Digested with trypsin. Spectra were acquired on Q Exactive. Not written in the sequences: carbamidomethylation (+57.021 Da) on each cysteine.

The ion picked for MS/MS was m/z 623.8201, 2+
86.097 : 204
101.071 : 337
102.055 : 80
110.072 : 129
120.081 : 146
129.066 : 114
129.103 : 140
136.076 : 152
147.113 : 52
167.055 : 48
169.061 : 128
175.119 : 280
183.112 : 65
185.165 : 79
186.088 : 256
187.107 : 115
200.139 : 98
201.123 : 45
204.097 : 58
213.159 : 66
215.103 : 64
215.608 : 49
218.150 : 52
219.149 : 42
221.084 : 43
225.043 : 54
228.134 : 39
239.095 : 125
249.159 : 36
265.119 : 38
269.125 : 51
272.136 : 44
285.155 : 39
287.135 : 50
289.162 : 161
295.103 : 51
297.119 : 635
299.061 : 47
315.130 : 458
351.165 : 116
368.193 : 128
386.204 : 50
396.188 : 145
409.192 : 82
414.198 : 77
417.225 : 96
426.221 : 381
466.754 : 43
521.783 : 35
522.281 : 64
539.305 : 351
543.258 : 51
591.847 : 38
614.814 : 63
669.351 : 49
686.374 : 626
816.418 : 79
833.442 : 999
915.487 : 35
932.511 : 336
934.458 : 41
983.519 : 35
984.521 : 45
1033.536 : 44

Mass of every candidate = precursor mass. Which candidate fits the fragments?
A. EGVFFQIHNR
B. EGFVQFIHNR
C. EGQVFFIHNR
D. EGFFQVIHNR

C

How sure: 0.99
Peaks accounted for: imm(L/I) at 86.10; imm(Q) at 101.07; a1 at 102.06; imm(H) at 110.07; imm(F) at 120.08; b2-H2O at 169.06; y1 at 175.12; internal GQ at 186.09; internal QV-CO at 200.14; internal QV at 228.13; y2-NH3 at 272.14; internal GQV at 285.16; a3 at 287.14; y2 at 289.16; b3-H2O at 297.12; b3 at 315.13; a4 at 386.20; b4-H2O at 396.19; y3-NH3 at 409.19; b4 at 414.20; y6(2+) at 417.23; y3 at 426.22; y7(2+) at 466.75; y4-NH3 at 522.28; y4 at 539.31; b5-H2O at 543.26; p-H2O(2+) at 614.81; y5-NH3 at 669.35; y5 at 686.37; y6-NH3 at 816.42; y6 at 833.44; y7-NH3 at 915.49; y7 at 932.51